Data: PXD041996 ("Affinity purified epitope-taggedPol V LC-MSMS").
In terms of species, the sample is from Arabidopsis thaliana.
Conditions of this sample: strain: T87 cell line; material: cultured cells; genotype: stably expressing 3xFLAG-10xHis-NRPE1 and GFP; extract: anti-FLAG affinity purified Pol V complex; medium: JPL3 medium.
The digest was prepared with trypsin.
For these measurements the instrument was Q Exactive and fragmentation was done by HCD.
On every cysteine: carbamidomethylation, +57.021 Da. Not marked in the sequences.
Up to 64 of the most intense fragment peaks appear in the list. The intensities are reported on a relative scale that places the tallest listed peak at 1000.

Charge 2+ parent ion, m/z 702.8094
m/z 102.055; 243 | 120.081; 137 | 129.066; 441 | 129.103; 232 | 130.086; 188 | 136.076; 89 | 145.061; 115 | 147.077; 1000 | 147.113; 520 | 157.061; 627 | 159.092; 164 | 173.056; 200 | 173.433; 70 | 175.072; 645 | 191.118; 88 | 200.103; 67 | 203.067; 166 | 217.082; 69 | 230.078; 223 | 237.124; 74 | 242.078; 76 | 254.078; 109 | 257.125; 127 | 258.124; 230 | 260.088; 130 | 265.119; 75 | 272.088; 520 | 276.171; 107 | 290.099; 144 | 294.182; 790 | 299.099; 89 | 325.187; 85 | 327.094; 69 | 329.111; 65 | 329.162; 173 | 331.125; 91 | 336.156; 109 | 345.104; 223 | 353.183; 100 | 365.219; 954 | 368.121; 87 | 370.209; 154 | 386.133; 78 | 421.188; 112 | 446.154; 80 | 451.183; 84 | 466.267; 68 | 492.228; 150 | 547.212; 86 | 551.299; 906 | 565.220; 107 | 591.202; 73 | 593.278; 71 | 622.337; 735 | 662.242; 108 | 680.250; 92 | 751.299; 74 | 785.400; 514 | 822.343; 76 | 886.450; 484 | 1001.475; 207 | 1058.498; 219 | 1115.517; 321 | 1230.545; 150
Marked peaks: 147.113 (y(1)), 294.182 (y(2)), 365.219 (y(3)), 551.299 (y(4)), 622.337 (y(5)), 785.400 (y(6)), 886.450 (y(7)), 1001.475 (y(8)), 1058.498 (y(9)), 1115.517 (y(10)), 1230.545 (y(11)), 175.072 (b(2)), 290.099 (b(3)), 129.103 (y(1)-H2O), 130.086 (y(1)-NH3), 276.171 (y(2)-H2O), 157.061 (b(2)-H2O), 272.088 (b(3)-H2O), 329.111 (b(4)-H2O), 386.133 (b(5)-H2O), 147.077 (a(2)), 145.061 (DG-CO internal), 173.056 (DG internal), 203.067 (SD internal), 217.082 (DT internal), 230.078 (DGG internal), 237.124 (TY-CO internal), 242.078 (SDG-H2O internal), 258.124 (AW internal), 260.088 (SDG internal), 265.119 (TY internal), 329.162 (AWA internal), 331.125 (GGDT internal), 336.156 (TYA internal), 345.104 (DGGD internal), 421.188 (YAW internal), 451.183 (DTYA internal), 492.228 (YAWA internal), 120.081 (immonium F), 136.076 (immonium Y), 159.092 (immonium W)
Peptide: SSDGGDTYAWAFK
Chance of being right: 99%
Mods: none
Calculated mass: 1403.5994 Da
Error: +3.5 ppm
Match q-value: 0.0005
Observed mass: 1403.604 Da
Order not shown by the fragments: none